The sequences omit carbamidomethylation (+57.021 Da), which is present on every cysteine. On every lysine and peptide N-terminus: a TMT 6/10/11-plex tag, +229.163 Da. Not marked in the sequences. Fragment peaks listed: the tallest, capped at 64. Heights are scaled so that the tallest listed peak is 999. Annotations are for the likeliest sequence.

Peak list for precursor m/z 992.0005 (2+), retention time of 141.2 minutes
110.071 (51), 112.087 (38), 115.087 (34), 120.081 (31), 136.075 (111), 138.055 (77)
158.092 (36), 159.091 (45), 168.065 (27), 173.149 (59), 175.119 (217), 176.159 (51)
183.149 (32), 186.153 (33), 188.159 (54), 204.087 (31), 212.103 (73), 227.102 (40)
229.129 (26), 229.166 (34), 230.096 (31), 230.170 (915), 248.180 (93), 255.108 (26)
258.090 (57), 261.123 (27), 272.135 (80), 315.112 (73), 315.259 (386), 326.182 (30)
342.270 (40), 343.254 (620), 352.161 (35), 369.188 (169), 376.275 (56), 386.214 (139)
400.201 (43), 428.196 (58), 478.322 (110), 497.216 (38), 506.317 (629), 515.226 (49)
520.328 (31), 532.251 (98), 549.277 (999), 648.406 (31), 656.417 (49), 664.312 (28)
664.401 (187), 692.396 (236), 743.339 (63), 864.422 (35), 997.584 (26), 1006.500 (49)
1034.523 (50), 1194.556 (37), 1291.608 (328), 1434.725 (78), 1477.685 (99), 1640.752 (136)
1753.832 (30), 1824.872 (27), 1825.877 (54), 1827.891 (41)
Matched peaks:
175.119 y1+ +R
386.214 y3+ +PN
549.277 y4+ +Y
864.422 y7+ +SID
1034.523 y9+ +GL
1194.556 y10+ +C
1291.608 y11+ +P
1477.685 y12+ +W
1640.752 y13+ +Y
343.254 b1+ +I
506.317 b2+ +Y
692.396 b3+ +W
1006.500 b6+ +PCG
1434.725 b10+
158.092 y1-NH3+
272.135 y2-NH3+
369.188 y3-NH3+
532.251 y4-NH3+
315.259 a1+
478.322 a2+
664.401 a3+
212.103 internal PN
230.096 internal PC-CO
258.090 internal PC
261.123 internal YP
315.112 internal PCG
428.196 internal PCGL
515.226 internal PCGLS
112.087 immonium R-NH3
136.075 immonium Y
159.091 immonium W
230.170 whole tag
Peptide call: IYWPCGLSIDYPNR
Confidence: 0.99
Modifications: only the fixed ones
Bond coverage: 10 of 13
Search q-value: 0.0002
Measured neutral mass: 1981.986 Da
Order taken from the database: S8-D10, P12-N13

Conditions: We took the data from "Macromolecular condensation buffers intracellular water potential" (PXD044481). The sample was taken from Mus musculus. Conditions of this sample: material: primary lung fibroblasts; tmt channels: control, hypoosmotic, hyperosmotic, low temperature, high temperature (duplicates) mixed in one run. Enzyme used for proteolysis: trypsin. Fragmentation: HCD; instrument: Q Exactive.